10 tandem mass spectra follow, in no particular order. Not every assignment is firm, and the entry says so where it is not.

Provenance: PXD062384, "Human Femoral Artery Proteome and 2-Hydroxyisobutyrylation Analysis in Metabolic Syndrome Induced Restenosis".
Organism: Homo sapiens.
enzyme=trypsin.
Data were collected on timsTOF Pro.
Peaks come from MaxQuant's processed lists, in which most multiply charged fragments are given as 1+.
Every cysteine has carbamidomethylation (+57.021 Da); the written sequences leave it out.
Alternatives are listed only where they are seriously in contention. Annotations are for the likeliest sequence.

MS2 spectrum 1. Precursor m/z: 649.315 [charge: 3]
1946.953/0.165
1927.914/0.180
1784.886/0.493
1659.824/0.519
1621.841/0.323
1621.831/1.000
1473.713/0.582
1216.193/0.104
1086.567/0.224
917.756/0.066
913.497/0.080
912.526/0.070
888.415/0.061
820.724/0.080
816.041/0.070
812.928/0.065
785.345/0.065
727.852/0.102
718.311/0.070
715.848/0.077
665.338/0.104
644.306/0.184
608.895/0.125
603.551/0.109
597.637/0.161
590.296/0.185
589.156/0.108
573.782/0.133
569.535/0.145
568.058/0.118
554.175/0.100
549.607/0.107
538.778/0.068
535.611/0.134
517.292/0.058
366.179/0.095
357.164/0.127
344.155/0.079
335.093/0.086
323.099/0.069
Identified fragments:
mz,ion
1086.567,y10
665.338,y12++ +QD
1473.713,y14 +SG
1659.824,y16 +SV
Suggested sequence: GTQSVSGQDGSSQRPTPTR
Assignment confidence: 60%
Competing matches: MATANQTAQQPSSPAMRR, 5%; other, 35%
The evidence is split between these peptides.
Observed mass: 1944.923 Da

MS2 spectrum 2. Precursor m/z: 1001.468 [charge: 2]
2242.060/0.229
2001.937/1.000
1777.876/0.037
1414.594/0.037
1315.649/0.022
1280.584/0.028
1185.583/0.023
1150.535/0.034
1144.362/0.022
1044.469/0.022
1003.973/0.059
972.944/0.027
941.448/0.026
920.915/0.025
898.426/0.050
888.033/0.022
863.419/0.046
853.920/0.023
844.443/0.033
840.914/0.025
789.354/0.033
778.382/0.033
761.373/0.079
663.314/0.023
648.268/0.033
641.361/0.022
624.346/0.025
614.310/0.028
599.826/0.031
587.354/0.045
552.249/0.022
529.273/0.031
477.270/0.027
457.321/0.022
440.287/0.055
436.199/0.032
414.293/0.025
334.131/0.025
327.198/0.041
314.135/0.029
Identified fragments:
mz,ion
436.199,y4
761.373,y7 +EPV
898.426,y8 +H
778.382,b6
941.448,b7 +Y
614.310,y6-H2O
1044.469,y9-NH3
853.920,y14-NH3++
2001.937,precursor
Suggested sequence: YDLLCLYYHEPVSSDK
Assignment confidence: 90%
Calculated mass: 2000.9190 Da
Taxon: Homo sapiens
Observed mass: 2000.921 Da

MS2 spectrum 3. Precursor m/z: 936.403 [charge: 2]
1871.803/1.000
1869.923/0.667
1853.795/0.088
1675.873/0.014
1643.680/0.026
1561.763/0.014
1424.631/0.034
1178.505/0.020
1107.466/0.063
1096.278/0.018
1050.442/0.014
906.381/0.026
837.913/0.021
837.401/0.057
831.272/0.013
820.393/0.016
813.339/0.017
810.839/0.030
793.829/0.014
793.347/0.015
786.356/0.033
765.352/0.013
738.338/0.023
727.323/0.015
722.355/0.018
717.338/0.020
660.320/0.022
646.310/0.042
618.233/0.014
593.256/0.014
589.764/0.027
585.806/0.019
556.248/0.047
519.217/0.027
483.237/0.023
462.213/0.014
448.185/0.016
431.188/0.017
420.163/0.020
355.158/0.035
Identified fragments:
mz,ion
483.237,y4
646.310,y5 +Y
717.338,y6 +A
1050.442,y9 +DSM
1107.466,y10 +G
1178.505,y11 +A
589.764,y11++
793.829,y15++
1643.680,y16 +G
593.256,b6
765.352,b8 +TA
813.339,y16-H2O++
431.188,b4-H2O
1871.803,precursor
Suggested sequence: VEGYSGTAGDSMAYHNGR
Assignment confidence: 90%
Calculated mass: 1870.7904 Da
Taxon: Homo sapiens
Observed mass: 1870.791 Da

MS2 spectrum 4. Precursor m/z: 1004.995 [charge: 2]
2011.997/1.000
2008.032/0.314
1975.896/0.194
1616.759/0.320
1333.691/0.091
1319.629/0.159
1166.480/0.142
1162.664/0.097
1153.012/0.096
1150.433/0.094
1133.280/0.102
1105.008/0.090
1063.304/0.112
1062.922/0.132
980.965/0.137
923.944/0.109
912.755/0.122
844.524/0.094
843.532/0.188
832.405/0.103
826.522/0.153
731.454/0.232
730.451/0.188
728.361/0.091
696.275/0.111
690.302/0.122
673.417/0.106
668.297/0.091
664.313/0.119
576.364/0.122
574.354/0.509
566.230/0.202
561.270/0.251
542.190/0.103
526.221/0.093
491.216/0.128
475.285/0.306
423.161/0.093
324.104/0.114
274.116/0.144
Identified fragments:
mz,ion
475.285,y5
574.354,y6 +V
673.417,y7 +V
730.451,y8 +G
843.532,y9 +L
566.230,b4
1166.480,b9
Suggested sequence: ICYEEDENILGVVGGTLK
Assignment confidence: 90%
Calculated mass: 2007.9823 Da
Taxon: Homo sapiens
Observed mass: 2007.975 Da

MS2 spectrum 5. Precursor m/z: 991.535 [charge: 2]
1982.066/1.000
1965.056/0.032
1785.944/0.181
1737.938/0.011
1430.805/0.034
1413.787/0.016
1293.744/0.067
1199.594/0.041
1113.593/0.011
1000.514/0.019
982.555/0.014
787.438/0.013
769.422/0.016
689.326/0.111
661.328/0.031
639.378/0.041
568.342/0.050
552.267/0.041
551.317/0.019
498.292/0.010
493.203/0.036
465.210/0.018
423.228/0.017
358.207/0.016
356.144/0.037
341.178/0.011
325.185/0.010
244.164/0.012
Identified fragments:
mz,ion
568.342,b7
639.378,b8 +A
1982.066,precursor
Suggested sequence: AAALALGAAAGCMLKSGRHR
Assignment confidence: 60%
Competing matches: other, 40%
Observed mass: 1981.055 Da

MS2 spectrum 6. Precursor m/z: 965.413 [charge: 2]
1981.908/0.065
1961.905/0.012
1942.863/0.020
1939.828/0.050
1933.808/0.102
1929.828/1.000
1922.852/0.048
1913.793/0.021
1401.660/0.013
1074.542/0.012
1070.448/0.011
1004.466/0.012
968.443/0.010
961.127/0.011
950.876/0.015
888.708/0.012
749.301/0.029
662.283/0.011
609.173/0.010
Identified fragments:
mz,ion
662.283,y5
749.301,y6 +S
1074.542,y9 +VLL
1929.828,precursor
Suggested sequence: CGQEEHDVLLSNEEDR
Assignment confidence: 60%
Competing matches: other, 40%
Observed mass: 1928.811 Da

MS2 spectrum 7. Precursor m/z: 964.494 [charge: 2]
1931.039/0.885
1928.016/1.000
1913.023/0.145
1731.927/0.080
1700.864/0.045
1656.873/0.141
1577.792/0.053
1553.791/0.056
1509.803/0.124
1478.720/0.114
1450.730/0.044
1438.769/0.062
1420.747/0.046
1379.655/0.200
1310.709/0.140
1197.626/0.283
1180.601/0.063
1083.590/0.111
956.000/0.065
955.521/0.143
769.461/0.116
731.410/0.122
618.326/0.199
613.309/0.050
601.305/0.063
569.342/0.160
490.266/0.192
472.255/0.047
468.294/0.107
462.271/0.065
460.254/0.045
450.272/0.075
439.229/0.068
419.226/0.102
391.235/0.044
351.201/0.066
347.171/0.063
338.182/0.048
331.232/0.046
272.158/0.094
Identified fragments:
mz,ion
351.201,y3 +FGK
450.272,y4 +V
1553.791,y14
1700.864,y15 +F
613.309,b5
1379.655,b12
1478.720,b13 +V
1577.792,b14 +V
1450.730,a13
Suggested sequence: VQFHTCAIHDLGVVFGK
Assignment confidence: 90%
Calculated mass: 1926.9774 Da
Taxon: Homo sapiens
Observed mass: 1926.973 Da

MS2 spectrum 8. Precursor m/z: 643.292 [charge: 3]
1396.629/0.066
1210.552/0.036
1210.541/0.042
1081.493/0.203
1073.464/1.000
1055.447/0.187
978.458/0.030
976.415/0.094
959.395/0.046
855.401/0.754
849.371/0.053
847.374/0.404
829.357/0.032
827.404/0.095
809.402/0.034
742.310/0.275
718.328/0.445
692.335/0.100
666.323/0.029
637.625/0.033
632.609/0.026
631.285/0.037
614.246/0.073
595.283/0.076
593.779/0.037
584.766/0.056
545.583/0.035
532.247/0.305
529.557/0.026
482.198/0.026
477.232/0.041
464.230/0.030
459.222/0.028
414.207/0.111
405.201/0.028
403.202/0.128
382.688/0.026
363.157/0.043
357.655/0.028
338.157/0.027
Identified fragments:
mz,ion
403.202,y3 +NNR
532.247,y4 +E
718.328,y5 +W
847.374,y6 +E
976.415,y7 +E
1073.464,y8 +P
593.779,y9++ +L
742.310,b6
855.401,b7 +L
1081.493,b9 +PE
1210.541,b10 +E
1396.629,b11 +W
829.357,y6-H2O
959.395,y7-NH3
1055.447,y8-H2O
584.766,y9-H2O++
827.404,a7
637.625,precursor-NH3+++
482.198,internal HESQ
692.335,internal PHESQL
Suggested sequence: YPHESQLPEEWENNR
Assignment confidence: 99%
Calculated mass: 1926.8497 Da
Taxon: Homo sapiens
Observed mass: 1926.854 Da

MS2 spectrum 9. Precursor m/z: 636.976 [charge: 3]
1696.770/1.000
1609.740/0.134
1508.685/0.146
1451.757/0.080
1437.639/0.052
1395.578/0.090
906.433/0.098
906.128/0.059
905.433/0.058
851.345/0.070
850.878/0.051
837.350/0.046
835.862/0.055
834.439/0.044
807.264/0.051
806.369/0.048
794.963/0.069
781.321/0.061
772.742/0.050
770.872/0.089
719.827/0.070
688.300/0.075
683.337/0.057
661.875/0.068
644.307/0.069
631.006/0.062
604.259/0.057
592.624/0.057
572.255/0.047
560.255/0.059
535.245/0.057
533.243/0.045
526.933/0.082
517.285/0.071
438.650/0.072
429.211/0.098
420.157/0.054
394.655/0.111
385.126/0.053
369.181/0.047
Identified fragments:
mz,ion
1437.639,y11
1508.685,y12 +A
1609.740,y13 +T
1696.770,y14 +S
905.433,y15++ +I
560.255,y4-NH3
420.157,internal STAC
Suggested sequence: VISTACSLEDKQCLER
Assignment confidence: 90%
Calculated mass: 1907.9081 Da
Taxon: Homo sapiens
Observed mass: 1907.906 Da

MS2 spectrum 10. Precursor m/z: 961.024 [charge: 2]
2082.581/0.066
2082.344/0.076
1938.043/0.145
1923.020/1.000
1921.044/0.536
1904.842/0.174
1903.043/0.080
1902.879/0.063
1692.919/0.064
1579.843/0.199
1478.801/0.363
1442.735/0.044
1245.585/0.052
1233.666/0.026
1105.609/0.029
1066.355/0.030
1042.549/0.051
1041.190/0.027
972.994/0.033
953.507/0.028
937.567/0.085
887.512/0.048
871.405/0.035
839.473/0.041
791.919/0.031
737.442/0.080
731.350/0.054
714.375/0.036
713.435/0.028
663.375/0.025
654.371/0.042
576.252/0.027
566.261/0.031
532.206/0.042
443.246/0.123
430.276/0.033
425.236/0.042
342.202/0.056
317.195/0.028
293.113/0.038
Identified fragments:
mz,ion
317.195,y3 +AAR
430.276,y4 +L
737.442,y7 +AHV
937.567,y9 +SI
1478.801,y14
1579.843,y15 +T
1692.919,y16 +L
342.202,b3 +EVL
443.246,b4 +T
871.405,b8
887.512,y17-H2O++
425.236,b4-H2O
1921.044,precursor
Suggested sequence: EVLTPESDISIAHVLAAR
Assignment confidence: 90%
Calculated mass: 1920.0316 Da
Taxon: Homo sapiens
Observed mass: 1920.033 Da